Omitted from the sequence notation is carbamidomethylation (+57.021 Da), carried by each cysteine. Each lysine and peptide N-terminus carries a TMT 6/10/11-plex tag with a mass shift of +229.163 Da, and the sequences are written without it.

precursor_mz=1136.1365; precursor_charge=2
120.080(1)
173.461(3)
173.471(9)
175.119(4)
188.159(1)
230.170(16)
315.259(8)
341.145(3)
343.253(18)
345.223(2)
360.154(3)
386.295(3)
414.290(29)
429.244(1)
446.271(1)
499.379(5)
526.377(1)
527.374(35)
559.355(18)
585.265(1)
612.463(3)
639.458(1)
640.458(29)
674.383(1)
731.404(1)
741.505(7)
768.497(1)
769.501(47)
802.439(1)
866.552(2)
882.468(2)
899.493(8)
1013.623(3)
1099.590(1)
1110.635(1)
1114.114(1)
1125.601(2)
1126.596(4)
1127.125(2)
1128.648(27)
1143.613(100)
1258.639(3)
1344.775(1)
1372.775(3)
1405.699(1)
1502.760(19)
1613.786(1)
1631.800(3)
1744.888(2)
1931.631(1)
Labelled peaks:
- imm F, 120.080
- y1+, 175.119
- intact tag, 230.170
- a1+, 315.259
- PAGD internal, 341.145
- b1+, 343.253
- y3+, 345.223
- PFD internal, 360.154
- a2+, 386.295
- b2+, 414.290
- y4-NH3+, 429.244
- y4+, 446.271
- a3+, 499.379
- b3+, 527.374
- y5+, 559.355
- PFPAGD internal, 585.265
- a4+, 612.463
- b4+, 640.458
- y6+, 674.383
- y7+, 731.404
- a5+, 741.505
- b5+, 769.501
- y8+, 802.439
- b6+, 866.552
- y9-NH3+, 882.468
- y9+, 899.493
- b7+, 1013.623
- b8-H2O+, 1110.635
- y11-H2O+, 1125.601
- y11-NH3+, 1126.596
- p-H2O++, 1127.125
- b8+, 1128.648
- y11+, 1143.613
- y12+, 1258.639
- a10+, 1344.775
- b10+, 1372.775
- y13+, 1405.699
- y14+, 1502.760
- y15-H2O+, 1613.786
- y15+, 1631.800
- y16+, 1744.888
Leading candidate: LALLEPFDPFPAGDLTGLR [90%]
PTMs: only the fixed ones
Elemental formula: C104[13C]4H168N23[15N]O29
Precursor mass error: +3.1 ppm
Taxon: Chaetomium thermophilum
Measured neutral mass: 2270.258 Da
Order not shown by the fragments: P9-F10, G17-L18

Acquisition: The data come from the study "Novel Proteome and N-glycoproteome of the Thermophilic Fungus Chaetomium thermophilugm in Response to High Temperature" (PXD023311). The material is from Thermochaetoides thermophila. Experimental condition: strain: CGMCC 3.17990; material: mycelium; medium: CCM medium; time: 3 days growth; temperature: 30, 50 and 55 °C mixed in one TMT set; fraction: 13. The proteins underwent trypsin digestion. Acquired on Q Exactive Plus with HCD.